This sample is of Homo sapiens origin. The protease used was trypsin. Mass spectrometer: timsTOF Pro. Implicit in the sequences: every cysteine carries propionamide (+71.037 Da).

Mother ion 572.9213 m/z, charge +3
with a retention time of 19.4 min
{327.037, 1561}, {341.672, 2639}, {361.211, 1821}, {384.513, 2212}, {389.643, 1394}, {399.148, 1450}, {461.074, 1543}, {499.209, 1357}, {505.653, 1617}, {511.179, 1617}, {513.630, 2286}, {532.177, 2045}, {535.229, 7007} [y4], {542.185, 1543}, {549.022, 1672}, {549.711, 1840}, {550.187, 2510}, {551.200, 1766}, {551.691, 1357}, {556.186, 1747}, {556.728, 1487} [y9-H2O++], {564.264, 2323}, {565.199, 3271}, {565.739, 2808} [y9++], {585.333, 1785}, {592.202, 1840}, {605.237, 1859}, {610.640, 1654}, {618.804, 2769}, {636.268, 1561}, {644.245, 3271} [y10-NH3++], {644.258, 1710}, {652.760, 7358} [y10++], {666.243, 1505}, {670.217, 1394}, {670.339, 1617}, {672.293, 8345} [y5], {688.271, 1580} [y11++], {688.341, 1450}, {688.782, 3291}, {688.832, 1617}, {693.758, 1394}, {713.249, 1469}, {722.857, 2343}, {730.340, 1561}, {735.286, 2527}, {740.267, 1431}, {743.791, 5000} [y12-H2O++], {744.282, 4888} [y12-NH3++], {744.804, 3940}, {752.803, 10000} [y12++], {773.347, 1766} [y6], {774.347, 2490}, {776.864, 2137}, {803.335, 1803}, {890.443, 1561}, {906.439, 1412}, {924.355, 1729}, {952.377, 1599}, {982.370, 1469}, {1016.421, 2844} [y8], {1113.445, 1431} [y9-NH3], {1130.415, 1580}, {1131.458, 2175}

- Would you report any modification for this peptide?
  No, none.

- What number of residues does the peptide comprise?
  Residues: 14.

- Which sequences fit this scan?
  LVEACNDQTHNMDR
Estimated probability: 0.99

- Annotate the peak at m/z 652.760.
  The ion at m/z 652.760 is y10++, corresponding to the last 10 residues (CNDQTHNMDR), charge 2+.

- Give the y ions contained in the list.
  y4, y5, y6, y8, y9, y10, y11 and y12.

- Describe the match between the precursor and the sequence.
  theoretical_mz=572.9191; error=+3.8 ppm.